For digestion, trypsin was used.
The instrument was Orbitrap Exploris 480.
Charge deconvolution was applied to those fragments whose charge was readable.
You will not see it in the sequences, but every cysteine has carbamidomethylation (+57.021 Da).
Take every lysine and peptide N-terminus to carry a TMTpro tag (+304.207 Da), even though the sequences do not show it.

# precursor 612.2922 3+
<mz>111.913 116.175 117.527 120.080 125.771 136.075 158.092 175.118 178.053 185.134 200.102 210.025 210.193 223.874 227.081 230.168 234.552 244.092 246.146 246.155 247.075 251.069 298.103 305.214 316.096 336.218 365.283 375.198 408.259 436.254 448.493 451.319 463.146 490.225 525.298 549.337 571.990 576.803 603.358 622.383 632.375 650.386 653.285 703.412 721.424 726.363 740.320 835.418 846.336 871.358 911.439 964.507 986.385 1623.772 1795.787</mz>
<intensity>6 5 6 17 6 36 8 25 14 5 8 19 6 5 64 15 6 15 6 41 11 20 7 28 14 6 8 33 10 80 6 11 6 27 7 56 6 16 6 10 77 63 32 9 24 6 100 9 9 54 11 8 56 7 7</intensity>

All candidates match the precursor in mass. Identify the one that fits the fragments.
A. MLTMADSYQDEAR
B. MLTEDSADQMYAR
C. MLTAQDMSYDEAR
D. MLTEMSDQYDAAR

Answer: C, MLTAQDMSYDEAR. Compare the matched b and y ions: 7 for A, 5 for B, 13 for C and 5 for D.

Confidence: secure
Ion assignments: Y immonium = 136.075 | y1-NH3 = 158.092 | y1 = 175.118 | internal AQ = 200.102 | internal QD = 244.092 | y2 = 246.155 | internal DM = 247.075 | cleaved tag = 305.214 | y3 = 375.198 | a1 = 408.259 | b1 = 436.254 | y4 = 490.225 | b2 = 549.337 | b3-H2O = 632.375 | b3 = 650.386 | y5 = 653.285 | b4-H2O = 703.412 | b4 = 721.424 | y6 = 740.320 | y7 = 871.358 | b6 = 964.507 | y8 = 986.385